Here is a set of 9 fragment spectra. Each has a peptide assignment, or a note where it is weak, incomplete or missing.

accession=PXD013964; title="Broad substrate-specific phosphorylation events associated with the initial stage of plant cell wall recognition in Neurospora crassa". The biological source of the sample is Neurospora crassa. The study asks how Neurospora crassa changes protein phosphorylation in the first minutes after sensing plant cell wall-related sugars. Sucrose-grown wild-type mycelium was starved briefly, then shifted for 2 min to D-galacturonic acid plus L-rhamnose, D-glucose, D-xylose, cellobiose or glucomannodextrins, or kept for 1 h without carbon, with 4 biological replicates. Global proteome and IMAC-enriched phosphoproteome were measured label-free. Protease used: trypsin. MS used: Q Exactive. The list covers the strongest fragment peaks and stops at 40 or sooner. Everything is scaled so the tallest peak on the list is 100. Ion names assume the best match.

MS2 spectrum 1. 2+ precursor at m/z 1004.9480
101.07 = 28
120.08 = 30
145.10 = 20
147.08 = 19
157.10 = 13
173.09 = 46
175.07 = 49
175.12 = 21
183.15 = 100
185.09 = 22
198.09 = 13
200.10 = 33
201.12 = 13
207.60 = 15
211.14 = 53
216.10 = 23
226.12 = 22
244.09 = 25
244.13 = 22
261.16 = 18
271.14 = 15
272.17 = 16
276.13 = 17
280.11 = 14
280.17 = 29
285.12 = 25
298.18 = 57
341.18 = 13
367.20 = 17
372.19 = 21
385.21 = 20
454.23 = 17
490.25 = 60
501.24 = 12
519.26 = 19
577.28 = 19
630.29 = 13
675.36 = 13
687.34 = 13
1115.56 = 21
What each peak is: y5 (490.25), int. SPI (298.18), y2-H2O (175.07), b2 (173.09), F immonium (120.08), int. SPI-H2O (280.17), Q immonium (101.07), b3-H2O (226.12), b3 (244.13), b4 (372.19), int. SPIS (385.21), a2 (145.10), b5 (519.26), y6 (577.28), int. AAQ (271.14), y3 (280.11), b7-H2O (687.34), b5-H2O (501.24)
Best hit: TAAQFSVS[+79.9663]PSTFQSPISSS [65%] / TAAQFS[+79.9663]VSPSTFQSPISSS [10%] / TAAQFSVSPS[+79.9663]TFQSPISSS [10%]
The site of the modification is ambiguous.
Measured neutral mass: 2007.881 Da

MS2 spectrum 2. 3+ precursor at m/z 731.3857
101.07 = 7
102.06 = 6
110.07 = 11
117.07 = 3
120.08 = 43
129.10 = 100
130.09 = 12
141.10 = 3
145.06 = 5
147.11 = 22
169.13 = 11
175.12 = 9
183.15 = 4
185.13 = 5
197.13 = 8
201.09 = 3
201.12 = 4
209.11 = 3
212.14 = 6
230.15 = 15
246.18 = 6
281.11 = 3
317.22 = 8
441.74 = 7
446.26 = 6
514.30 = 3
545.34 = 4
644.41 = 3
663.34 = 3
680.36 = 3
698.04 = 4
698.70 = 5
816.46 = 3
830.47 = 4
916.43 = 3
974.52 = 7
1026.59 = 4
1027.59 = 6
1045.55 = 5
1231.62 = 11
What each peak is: y1-H2O (129.10), y1 (147.11), y1-NH3 (130.09), y13 (1231.62), y3 (317.22), y10 (974.52), a1 (102.06), y2 (246.18), y4 (446.26), y11 (1045.55), y5 (545.34), y14++ (680.36)
Best hit: EGAAMIRTKGEAGTGDVVEAVK at M+3 [99%]
Monoisotopic mass: 2188.1158 Da; Intensity explained: 50%; Measured neutral mass: 2191.135 Da (M+3 peak)

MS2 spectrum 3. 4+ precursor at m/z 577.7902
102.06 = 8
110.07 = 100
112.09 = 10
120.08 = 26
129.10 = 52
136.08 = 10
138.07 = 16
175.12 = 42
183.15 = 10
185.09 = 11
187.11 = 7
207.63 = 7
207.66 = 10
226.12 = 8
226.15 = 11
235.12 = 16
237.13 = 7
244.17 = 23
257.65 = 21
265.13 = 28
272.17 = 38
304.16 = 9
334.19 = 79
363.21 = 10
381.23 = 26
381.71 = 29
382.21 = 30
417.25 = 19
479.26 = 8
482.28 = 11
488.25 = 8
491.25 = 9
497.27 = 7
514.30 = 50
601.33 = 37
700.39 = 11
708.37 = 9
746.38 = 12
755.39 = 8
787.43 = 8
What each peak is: y1 (175.12), F immonium (120.08), b2 (226.15), R-NH3 immonium (112.09), y2 (304.16), y6-H2O (787.43), E immonium (102.06), y3++ (226.12)
Best hit: KPN[+0.9840]EAPRT[+79.9663]LSVAASRTPFER [30%] / KPNEAPRTLSVAASRT[+79.9663]PFER at M+1 [5%]
Measured neutral mass: 2307.132 Da

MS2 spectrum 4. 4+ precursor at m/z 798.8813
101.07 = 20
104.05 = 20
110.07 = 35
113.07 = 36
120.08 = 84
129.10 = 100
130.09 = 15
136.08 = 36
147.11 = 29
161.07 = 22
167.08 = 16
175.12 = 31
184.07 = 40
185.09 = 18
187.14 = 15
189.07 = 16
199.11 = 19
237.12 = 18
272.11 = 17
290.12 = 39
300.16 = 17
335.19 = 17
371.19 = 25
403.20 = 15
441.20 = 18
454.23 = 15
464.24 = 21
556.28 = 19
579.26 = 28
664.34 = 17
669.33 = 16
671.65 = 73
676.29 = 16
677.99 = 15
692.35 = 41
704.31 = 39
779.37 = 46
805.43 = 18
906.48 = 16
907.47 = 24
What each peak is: y1-H2O (129.10), y6 (692.35), b3 (290.12), Y immonium (136.08), y1 (147.11), y5 (579.26), a2 (161.07), y4 (464.24), Q immonium (101.07), M immonium (104.05), y7 (805.43), b3-H2O (272.11), y3 (335.19), int. IDA (300.16), b2 (189.07), y8 (906.48), y1-NH3 (130.09)
Best hit: GMTYTIDALLGQNS[+79.9663]PTPSISGTTLLDESTK at M+1 [25%] / GMTYTIDALLGQNSPT[+79.9663]PSISGTTLLDESTK at M+1 [15%] / GMTYTIDALLGQNSPTPSIS[+79.9663]GTTLLDESTK at M+1 [15%] / GMTYT[+79.9663]IDALLGQNSPTPSISGTTLLDESTK at M+1 [10%]
The site of the modification is ambiguous.
Measured neutral mass: 3191.496 Da (M+1 peak)

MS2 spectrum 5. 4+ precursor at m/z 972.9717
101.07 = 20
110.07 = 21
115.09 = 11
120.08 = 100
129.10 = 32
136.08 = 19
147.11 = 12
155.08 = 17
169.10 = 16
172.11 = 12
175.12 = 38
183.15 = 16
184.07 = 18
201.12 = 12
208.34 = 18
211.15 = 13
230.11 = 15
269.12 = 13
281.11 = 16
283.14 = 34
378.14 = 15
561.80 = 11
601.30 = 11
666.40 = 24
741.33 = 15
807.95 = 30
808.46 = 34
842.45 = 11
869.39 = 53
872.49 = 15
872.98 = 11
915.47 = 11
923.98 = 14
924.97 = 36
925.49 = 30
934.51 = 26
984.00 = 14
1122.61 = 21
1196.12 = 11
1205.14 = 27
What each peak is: b9 (869.39), y1 (175.12), y14++ 13C (808.46), int. QPG (283.14), y14++ (807.95), y23-H3PO4++ (1205.14), y17-H3PO4++ (934.51), y11++ (666.40), H immonium (110.07), Q immonium (101.07), Y immonium (136.08), b8 (741.33), int. PGN (269.12)
Best hit: GLSHGSAMQPGNGSVPGQSTAPSS[+79.9663]PADSISLQRPIYVR at M+2 [50%] / GLSHGSAMQPGNGSVPGQSTAPS[+79.9663]SPADSISLQRPIYVR at M+2 [5%]
The site of the modification is ambiguous.
Measured neutral mass: 3887.858 Da (M+2 peak)

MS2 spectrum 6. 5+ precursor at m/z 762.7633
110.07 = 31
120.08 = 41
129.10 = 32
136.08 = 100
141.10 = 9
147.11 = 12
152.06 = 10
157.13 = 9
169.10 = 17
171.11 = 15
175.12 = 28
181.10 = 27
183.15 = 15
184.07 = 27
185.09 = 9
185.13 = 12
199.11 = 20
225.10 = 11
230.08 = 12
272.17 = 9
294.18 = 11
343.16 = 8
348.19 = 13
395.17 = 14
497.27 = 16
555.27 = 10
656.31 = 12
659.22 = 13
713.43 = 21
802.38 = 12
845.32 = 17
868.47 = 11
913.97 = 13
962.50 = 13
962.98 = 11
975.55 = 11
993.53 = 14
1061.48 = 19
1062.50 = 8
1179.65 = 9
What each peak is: Y immonium (136.08), F immonium (120.08), H immonium (110.07), y1 (175.12), int. PT-H2O (181.10), int. PT (199.11), y9 (1061.48), b8-H2O (845.32), int. GL (171.11), b4-H3PO4 (395.17), b6-H2O (659.22), y15++ (802.38), y5 (656.31), b2 (225.10), y4 (555.27), int. PS (185.09)
Best hit: HSST[+79.9663]PSVSYPTLPSRPGLPYPSTSGLGSNFTHNER at M+2 [35%] / HSS[+79.9663]TPSVSYPTLPSRPGLPYPSTSGLGSNFTHNER at M+2 [20%]
The site of the modification is ambiguous.
Measured neutral mass: 3808.780 Da (M+2 peak)

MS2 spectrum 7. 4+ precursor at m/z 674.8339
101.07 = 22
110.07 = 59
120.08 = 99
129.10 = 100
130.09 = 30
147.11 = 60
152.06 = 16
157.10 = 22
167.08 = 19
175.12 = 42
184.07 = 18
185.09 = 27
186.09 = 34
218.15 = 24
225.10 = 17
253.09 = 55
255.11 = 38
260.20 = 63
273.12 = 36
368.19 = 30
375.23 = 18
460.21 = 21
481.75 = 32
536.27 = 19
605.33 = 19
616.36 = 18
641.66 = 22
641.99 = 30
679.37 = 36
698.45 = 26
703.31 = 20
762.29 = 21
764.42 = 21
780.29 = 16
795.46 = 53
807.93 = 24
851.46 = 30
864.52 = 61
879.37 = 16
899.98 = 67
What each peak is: y18++ (899.98), y1 (175.12), y13++ (679.37), y17++ (851.46), y16++ (807.93), Q immonium (101.07), y15++ (764.42), y6-NH3++ (375.23), b7-H2O (780.29), b8-H2O (879.37)
Best hit: RNT[+79.9663]ATSSVPSSGITSSSSAALPPQRR at M+1 [20%] / RNTAT[+79.9663]SSVPSSGITSSSSAALPPQRR at M+1 [15%] / RNTATS[+79.9663]SVPSSGITSSSSAALPPQRR at M+1 [15%] / RNTATSS[+79.9663]VPSSGITSSSSAALPPQRR at M+1 [5%]
The site of the modification is ambiguous.
Measured neutral mass: 2695.306 Da (M+1 peak)

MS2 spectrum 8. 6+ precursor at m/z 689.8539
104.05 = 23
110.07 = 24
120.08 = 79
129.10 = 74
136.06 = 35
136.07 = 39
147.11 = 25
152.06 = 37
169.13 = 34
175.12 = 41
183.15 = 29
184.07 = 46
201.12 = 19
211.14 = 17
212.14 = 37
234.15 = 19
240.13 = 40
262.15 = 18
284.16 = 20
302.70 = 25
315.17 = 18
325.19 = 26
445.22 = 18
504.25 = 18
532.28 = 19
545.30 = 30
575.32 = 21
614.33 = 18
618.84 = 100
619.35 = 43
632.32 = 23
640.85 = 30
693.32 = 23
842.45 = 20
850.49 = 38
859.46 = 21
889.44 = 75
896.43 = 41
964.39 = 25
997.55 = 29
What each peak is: y1-H2O (129.10), y5 (545.30), y1 (147.11), H immonium (110.07), y6 (632.32), y8 (859.46), b8 (842.45), y2 (234.15)
Best hit: KLEAATNNLTLNEAQTLPPSPHETGVVAS[+79.9663]PINISPVDSK at M+1 [30%] / KLEAATNNLT[+79.9663]LNEAQTLPPSPHETGVVASPINISPVDSK at M+1 [15%] / KLEAATNNLTLNEAQTLPPS[+79.9663]PHETGVVASPINISPVDSK at M+1 [10%]
The site of the modification is ambiguous.
Measured neutral mass: 4133.080 Da (M+1 peak)

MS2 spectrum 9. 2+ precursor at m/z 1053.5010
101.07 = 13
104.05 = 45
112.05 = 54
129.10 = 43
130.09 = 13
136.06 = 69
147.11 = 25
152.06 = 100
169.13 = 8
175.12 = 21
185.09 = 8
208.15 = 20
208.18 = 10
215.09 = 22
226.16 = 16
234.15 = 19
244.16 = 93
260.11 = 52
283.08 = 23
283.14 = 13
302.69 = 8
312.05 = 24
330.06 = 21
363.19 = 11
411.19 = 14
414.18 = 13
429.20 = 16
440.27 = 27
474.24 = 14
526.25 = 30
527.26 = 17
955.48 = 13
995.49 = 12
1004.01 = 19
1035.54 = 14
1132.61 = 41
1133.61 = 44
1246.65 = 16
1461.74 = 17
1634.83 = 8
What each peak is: y2 (244.16), b3 (260.11), M immonium (104.05), y11-H3PO4 13C (1133.61), y1-H2O (129.10), y11-H3PO4 (1132.61), y1 (147.11), y14-H3PO4 (1461.74), b6-H2O (527.26), y2-H2O (226.16), y12-H3PO4 (1246.65), y10-H3PO4 (1035.54), b5 (474.24), y1-NH3 (130.09), a2 (101.07)
Best hit: GAMLTASQNPGERPPTAT[+79.9663]PK at M+2 [55%] / GAMLTASQNPGERPPT[+79.9663]ATPK at M+2 [30%]
The site of the modification is ambiguous.
Measured neutral mass: 2104.987 Da (M+2 peak)